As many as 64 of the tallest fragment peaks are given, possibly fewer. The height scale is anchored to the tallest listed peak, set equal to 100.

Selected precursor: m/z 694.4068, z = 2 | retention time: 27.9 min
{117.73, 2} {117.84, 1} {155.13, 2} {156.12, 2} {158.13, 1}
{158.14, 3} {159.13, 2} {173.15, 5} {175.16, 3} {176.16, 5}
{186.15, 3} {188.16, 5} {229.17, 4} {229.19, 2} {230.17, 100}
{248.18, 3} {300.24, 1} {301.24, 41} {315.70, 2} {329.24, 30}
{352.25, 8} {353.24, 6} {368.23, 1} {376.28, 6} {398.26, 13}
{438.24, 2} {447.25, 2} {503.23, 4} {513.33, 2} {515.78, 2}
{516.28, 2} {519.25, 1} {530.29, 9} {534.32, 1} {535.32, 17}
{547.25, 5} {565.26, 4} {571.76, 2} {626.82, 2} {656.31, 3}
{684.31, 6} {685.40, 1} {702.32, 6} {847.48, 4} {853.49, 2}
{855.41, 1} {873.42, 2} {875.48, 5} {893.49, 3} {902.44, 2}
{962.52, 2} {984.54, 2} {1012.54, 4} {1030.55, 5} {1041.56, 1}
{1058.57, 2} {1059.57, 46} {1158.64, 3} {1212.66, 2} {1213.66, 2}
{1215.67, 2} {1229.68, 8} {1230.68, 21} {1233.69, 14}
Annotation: y1 +K(tmt) 376.28 | y2 +H 513.33 | y7 962.52 | y8 +P 1059.57 | y8(2+) 530.29 | b1 +(tmt)-V 329.24 | b7 875.48 | b8 +H 1012.54 | y8-H2O 1041.56 | a1 301.24 | a7 847.48 | a8 984.54 | p-H2O(2+) 685.40 | internal-PGGLAE(na) 547.25 | intact tag 230.17
Leading candidate: (tmt)-VPGGLAEHK(tmt) plus a sodium ion in place of a proton (+21.982 Da), site not determined [90%]
Source protein: Decorin (DCN, P07585)
Residues: 284-292
Measured neutral mass: 1386.799 Da

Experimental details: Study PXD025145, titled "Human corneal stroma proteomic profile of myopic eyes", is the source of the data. This one is from Homo sapiens. The sample: run type: fraction series; material: corneal stroma tissue (surgical lenticule); clinical group: myopia; tmt channels: low myopia (3 pools) and high myopia (3 pools); fraction: fraction 8. Proteins were subjected to digestion with trypsin. The mass spectrometer used was Q Exactive, with HCD as the fragmentation method.